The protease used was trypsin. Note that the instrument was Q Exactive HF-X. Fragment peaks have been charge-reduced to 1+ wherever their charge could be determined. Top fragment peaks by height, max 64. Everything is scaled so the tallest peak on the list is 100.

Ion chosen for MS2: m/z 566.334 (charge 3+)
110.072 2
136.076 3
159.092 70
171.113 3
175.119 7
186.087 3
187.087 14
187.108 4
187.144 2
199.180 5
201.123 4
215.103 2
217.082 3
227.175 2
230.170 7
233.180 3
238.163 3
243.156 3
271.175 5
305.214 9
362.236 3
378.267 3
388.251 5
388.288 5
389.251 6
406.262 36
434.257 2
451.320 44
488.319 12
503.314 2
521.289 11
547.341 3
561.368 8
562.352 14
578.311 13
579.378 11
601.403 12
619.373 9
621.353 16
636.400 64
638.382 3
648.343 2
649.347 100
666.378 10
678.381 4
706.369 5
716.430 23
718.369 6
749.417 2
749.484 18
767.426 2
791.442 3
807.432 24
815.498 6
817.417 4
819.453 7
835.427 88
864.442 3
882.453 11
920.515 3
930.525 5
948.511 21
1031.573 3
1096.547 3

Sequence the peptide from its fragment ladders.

The precursor appears at m/z 566.334 with charge 3+; its neutral mass is 1695.980 Da.

From a start of water plus a proton (19.018), the y ions read from the C-terminal end:
y1 451.320: +432.302 = K(+304.21)
y2 579.378: +128.058 = Q
y3 636.400: +57.022 = G
y4 749.484: +113.084 = L/I
From: last y ion; to: whole peptide (MH+); difference: 947.50 = residues not identified by this step

b ladder (N-terminus first), start = proton (1.007):
b1 406.262: +405.255 = T with the terminal +304.21
b2 521.289: +115.027 = D
b3 578.311: +57.022 = G
b4 649.347: +71.036 = A
b5 835.427: +186.080 = W
b6 948.511: +113.084 = L/I

The matched peptide reads (+304.21)-TDGAWLLGQK(+304.21) and has a calculated mass of 1695.981 Da. The mass differences alone cannot distinguish L from I.

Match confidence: 0.99
Annotation:
451.320,y1
579.378,y2
636.400,y3
749.484,y4
406.262,b1
521.289,b2
578.311,b3
649.347,b4
835.427,b5
948.511,b6
561.368,y2-H2O
562.352,y2-NH3
619.373,y3-NH3
817.417,b5-H2O
378.267,a1
621.353,a4
807.432,a5
920.515,a6
171.113,int(LG)
186.087,int(GQ)
199.180,int(LL-CO)
227.175,int(LL)
159.092,imm(W)
305.214,intact tag